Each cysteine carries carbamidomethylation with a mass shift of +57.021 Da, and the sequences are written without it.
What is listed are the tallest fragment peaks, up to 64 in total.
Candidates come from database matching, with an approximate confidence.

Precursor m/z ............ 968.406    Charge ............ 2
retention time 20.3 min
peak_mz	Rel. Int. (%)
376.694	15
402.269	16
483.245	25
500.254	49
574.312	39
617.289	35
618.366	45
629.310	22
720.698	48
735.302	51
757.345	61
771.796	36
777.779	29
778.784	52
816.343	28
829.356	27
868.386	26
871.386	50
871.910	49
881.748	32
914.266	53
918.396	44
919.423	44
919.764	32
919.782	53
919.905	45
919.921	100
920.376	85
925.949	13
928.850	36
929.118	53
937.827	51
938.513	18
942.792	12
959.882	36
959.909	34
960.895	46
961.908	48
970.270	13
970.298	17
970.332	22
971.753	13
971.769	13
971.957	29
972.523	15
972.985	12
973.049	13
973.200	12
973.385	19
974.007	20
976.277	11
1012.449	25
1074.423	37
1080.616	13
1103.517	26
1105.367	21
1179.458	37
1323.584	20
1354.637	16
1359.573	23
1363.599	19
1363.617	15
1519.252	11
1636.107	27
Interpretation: RLDDQES[Phospho]PVY[Phospho]AAQQR (0.90)
Chemical formula: C74H120N24O33P2; Theoretical neutral mass: 1934.7925 Da; Intensity explained: 14%; Bonds covered: 4 of 14; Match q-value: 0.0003; Species: Homo sapiens; Residues the ladder does not order: R1-D4, Q5-E6, P8-V9, Y10-R15
Annotation: 757.345 [b6]; 500.254 [b4]; 919.423 [parent-H3PO4(2+)]; 1179.458 [y9]; 959.882 [parent-NH3(2+)]; 816.343 [y6]; 1012.449 [y8]

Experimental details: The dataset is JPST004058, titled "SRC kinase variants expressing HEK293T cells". Derived from Homo sapiens. Recorded for this sample: strain: HEK293T; material: cell lysate; extract: TiO2 phosphopeptide enrichment. Proteins were cut into peptides with trypsin.